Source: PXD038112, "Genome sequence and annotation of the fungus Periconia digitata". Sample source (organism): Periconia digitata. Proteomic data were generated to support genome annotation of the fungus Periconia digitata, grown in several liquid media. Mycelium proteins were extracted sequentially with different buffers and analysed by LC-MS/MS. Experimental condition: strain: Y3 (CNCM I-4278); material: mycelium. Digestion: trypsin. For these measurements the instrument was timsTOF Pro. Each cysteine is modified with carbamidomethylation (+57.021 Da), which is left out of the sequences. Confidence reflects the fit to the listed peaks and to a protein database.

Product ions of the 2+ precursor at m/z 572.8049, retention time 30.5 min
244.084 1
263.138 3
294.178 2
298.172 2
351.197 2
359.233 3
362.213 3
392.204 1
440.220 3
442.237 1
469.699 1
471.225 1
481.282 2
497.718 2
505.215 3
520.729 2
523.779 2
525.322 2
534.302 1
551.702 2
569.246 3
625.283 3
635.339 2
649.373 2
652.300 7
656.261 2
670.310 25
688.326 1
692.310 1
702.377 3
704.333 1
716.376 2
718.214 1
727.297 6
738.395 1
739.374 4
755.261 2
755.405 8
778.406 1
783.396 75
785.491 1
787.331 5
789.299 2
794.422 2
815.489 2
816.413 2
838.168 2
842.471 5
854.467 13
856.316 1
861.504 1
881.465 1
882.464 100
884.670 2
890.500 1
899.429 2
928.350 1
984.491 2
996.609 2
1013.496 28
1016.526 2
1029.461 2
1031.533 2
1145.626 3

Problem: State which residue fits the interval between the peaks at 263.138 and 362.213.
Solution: Between the peaks lies a gap of 99.075, matching valine (V), for which the residue mass is 99.068.

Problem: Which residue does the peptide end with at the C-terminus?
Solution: Leucine or isoleucine, written L/I.

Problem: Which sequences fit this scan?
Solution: RPADETIVML - probable, 95%

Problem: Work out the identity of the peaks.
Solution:
  263.138 y2
  362.213 y3
  392.204 b7²⁺
  440.220 b4
  652.300 b6-H2O
  670.310 b6
  755.405 a7
  783.396 b7
  854.467 a8
  882.464 b8
  1013.496 b9